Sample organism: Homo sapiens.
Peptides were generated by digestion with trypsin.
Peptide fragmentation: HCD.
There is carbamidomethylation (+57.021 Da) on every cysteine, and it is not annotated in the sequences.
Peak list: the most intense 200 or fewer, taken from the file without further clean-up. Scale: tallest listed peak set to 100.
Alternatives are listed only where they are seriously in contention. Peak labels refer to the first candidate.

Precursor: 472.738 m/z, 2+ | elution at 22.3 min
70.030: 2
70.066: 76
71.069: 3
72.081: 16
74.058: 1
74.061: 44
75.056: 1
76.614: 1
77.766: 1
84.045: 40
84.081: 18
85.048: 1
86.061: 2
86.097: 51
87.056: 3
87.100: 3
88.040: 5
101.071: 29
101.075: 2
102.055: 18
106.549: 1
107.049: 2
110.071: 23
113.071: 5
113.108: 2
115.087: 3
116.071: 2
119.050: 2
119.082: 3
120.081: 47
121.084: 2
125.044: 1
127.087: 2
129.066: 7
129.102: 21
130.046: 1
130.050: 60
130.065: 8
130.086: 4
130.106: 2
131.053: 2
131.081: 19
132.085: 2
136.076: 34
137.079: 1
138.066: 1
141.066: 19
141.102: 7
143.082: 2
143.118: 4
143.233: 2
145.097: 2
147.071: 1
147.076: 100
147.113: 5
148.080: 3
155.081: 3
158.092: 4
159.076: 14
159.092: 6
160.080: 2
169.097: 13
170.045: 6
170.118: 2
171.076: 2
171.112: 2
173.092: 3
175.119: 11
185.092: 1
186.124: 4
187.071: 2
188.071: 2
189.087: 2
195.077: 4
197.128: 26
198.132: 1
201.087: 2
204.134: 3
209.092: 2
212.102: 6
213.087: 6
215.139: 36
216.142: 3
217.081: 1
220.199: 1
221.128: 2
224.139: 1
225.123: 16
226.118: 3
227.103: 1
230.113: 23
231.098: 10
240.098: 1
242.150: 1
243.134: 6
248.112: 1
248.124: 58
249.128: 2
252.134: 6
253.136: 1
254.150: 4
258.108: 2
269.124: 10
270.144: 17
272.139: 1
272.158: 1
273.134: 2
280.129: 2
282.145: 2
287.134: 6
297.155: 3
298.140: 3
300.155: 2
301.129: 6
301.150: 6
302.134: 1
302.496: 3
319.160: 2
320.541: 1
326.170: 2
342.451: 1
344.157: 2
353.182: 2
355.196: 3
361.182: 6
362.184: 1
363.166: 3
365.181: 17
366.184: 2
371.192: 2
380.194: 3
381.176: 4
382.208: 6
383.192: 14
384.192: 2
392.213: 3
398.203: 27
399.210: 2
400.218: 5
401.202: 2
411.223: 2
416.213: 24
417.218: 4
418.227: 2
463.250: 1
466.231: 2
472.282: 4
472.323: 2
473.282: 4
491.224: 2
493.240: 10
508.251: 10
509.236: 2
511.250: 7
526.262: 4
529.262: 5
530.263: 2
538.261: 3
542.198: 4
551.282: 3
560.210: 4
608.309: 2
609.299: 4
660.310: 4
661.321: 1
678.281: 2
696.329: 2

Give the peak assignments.
y1 at 147.076, y2 at 248.124, y3 at 319.160, y4 at 416.213, b2 at 243.134, b3 at 300.155, b4 at 401.202, b5 at 529.262, y1-H2O at 129.066, y1-NH3 at 130.050, y2-H2O at 230.113, y2-NH3 at 231.098, y3-H2O at 301.150, y4-H2O at 398.203, y5-H2O at 526.262, b2-H2O at 225.123, b3-H2O at 282.145, b4-H2O at 383.192, b5-H2O at 511.250, b6-H2O at 608.309, a1 at 102.055, a2 at 215.139, a3 at 272.158, int. GT-CO at 131.081, int. GT-H2O at 141.066, int. PA-CO at 141.102, int. LG-CO at 143.118, int. AT-CO at 145.097, int. AT-H2O at 155.081, int. GT at 159.076, int. PA at 169.097, int. LG at 171.112, int. AT at 173.092, int. QP at 226.118, int. PAT-H2O at 252.134, int. GTQ-H2O at 269.124, int. PAT at 270.144, int. GTQ at 287.134, int. QPA at 297.155, int. LGTQ at 400.218, imm. P at 70.066, imm. T at 74.061, imm. E-H2O at 84.045, imm. L/I at 86.097, imm. Q at 101.071, imm. P isotope at 71.069, imm. E-H2O isotope at 85.048, imm. L/I isotope at 87.100, int. GT-CO isotope at 132.085, y1 isotope at 148.080, int. GT isotope at 160.080, a2 isotope at 216.142, y2 isotope at 249.128, int. PAT-H2O isotope at 253.136, b4-H2O isotope at 384.192, y4-H2O isotope at 399.210, y4 isotope at 417.218, b5 isotope at 530.263

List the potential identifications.
ELGTQPATQ
Est. probability: 99%

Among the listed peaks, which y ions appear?
y1, y2, y3 and y4.